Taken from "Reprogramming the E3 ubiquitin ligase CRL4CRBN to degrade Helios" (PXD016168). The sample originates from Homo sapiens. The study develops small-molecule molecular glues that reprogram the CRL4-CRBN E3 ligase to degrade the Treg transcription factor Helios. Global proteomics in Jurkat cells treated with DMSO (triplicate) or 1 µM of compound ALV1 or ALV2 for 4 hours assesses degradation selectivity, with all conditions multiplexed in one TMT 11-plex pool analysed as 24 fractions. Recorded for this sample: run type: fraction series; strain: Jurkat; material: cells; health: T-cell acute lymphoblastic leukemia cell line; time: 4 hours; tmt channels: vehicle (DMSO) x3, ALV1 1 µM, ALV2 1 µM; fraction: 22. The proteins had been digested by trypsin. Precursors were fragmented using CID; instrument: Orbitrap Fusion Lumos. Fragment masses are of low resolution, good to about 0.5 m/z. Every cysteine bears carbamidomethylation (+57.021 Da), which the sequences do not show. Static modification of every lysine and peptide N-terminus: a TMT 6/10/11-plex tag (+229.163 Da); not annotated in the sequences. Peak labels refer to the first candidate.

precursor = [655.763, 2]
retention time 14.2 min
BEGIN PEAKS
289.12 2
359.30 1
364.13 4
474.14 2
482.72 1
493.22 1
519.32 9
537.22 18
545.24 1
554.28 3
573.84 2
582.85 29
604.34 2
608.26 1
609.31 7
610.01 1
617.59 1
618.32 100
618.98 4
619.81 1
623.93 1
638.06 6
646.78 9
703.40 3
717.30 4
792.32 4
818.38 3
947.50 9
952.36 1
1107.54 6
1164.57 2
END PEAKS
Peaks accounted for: y4 364.13, y8 792.32, b1 +E 359.30, b2 +C 519.32, b4 +PS 703.40, b5 +D 818.38, b6 +E 947.50, b7 +C 1107.54, b8 +G 1164.57, p-H2O++ 646.78
Candidate: ECPSDECGAG
Estimated confidence: 99%
Other contenders: none
Modifications: only the fixed ones
Calculated monoisotopic mass: 1309.5118 Da
Explained intensity: 21%
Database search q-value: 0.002
Termini: one end was not made by the enzyme